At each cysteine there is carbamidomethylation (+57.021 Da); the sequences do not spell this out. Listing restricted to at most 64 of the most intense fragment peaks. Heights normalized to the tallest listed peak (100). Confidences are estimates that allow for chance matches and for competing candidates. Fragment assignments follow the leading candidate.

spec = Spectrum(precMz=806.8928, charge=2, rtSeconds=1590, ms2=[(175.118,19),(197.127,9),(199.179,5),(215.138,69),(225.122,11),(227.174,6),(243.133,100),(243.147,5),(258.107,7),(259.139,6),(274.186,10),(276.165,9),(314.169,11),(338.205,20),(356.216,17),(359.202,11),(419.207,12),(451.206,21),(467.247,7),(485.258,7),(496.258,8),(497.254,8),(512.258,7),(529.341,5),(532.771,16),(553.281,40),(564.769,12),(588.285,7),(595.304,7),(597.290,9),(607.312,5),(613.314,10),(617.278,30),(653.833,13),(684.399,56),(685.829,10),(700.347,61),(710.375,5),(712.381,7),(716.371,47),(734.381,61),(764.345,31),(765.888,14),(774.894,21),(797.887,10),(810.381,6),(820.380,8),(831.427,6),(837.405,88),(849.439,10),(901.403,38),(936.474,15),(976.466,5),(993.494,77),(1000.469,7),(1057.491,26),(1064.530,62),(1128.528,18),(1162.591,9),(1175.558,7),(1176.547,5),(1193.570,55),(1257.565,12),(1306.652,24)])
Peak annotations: 175.12 y1 +R; 276.17 y2 +T; 617.28 y5 +GHM[Oxidation]; 764.35 y6 +F; 901.40 y7 +H; 451.21 y7^2+; 1000.47 y8 +V; 1057.49 y9 +G; 1128.53 y10 +A; 564.77 y10^2+; 1257.57 y11 +E; 685.83 y12^2+ +L; 243.13 b2 +EL; 356.22 b3 +L; 485.26 b4 +E; 613.31 b6 +AG; 712.38 b7 +V; 849.44 b8 +H; 259.14 y2-NH3; 359.20 y3-CH4SO; 496.26 y4-CH4SO; 553.28 y5-CH4SO; 700.35 y6-CH4SO; 837.41 y7-CH4SO; 419.21 y7-CH4SO^2+; 936.47 y8-CH4SO; 993.49 y9-CH4SO; 1064.53 y10-CH4SO; 532.77 y10-CH4SO^2+; 1193.57 y11-CH4SO; 1306.65 y12-CH4SO; 653.83 y12-CH4SO^2+; 225.12 b2-H2O; 338.21 b3-H2O; 467.25 b4-H2O; 595.30 b6-H2O; 831.43 b8-H2O; 215.14 a2; 774.89 precursor-CH4SO^2+; 797.89 precursor-H2O^2+; 258.11 int. EAG; 314.17 int. LEA
Putative peptide: ELLEAGVHFGHM[Oxidation]TR [99%]
Molecular formula: C70H109N21O21S | Calculated monoisotopic mass: 1611.7828 Da | Matched intensity: 78% | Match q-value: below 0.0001 | Organism: Flavobacterium johnsoniae

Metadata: The sample analysed here came from Flavobacterium johnsoniae UW101. The sample: strain: UW101; material: soluble fraction; extract: SDS-PAGE gel bands, trypsin digest. Proteolysis was carried out with trypsin. The data come from Orbitrap Fusion Lumos.